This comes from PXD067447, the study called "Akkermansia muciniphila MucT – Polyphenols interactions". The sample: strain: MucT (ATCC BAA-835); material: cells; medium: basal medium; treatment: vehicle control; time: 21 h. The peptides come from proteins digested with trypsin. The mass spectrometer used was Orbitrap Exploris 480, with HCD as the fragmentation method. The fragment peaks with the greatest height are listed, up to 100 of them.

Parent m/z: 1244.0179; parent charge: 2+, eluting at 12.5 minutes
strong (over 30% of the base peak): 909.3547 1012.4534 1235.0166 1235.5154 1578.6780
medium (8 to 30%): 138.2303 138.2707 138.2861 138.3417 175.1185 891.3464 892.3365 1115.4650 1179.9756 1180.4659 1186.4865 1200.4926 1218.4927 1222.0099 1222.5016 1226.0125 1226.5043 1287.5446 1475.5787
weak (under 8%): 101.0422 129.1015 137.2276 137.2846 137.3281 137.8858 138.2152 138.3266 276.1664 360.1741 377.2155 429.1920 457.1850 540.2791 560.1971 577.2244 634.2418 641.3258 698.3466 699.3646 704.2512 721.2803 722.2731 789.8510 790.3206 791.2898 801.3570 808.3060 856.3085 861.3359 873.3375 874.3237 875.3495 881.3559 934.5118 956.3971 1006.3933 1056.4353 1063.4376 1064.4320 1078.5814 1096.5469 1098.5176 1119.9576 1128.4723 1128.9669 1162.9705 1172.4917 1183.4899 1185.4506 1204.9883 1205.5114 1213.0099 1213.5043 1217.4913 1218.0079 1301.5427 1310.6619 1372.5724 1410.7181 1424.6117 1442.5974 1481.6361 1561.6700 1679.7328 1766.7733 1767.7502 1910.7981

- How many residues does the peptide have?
  The peptide is 24 residues long.

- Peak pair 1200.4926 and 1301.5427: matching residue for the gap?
  gap=101.0501; residue=threonine (T); residue mass=101.0477

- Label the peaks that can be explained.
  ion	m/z
y1 +R	175.1185
y2 +T	276.1664
y3 +T	377.2155
y4 +Y	540.2791
y5 +T	641.3258
y6 +G	698.3466
y7 +C	801.3570
y9 +PN	1012.4534
y10 +C	1115.4650
y11 +A	1186.4865
y12 +T	1287.5446
y13 +H	1424.6117
y14 +G	1481.6361
y15 +P	1578.6780
y15^2	789.8510
y16 +T	1679.7328
y17 +S	1766.7733
y19 +GS	1910.7981
y21^2 +NC	1064.4320
y22^2 +Q	1128.4723
y23^2 +C	1179.9756
b3 +KCQ	360.1741
b5 +NC	577.2244
b6 +G	634.2418
b7 +S	721.2803
b8 +S	808.3060
b9 +T	909.3547
b10 +P	1006.3933
b11 +G	1063.4376
b12 +H	1200.4926
b13 +T	1301.5427
b14 +A	1372.5724
b15 +C	1475.5787
y15-NH3	1561.6700
y22-NH3^2	1119.9576
b4-NH3	457.1850
b5-NH3	560.1971
b7-NH3	704.2512
b8-NH3	791.2898
b9-H2O	891.3464
b9-NH3	892.3365
a9	881.3559
a12	1172.4917
parent-H2O^2	1235.0166
parent-NH3^2	1235.5154
y22^2 M+1	1128.9669

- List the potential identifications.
  1. KCQNCGSSTPGHTACPNCGTYTTR [near certain]

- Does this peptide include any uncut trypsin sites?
  1 left uncut: after K1.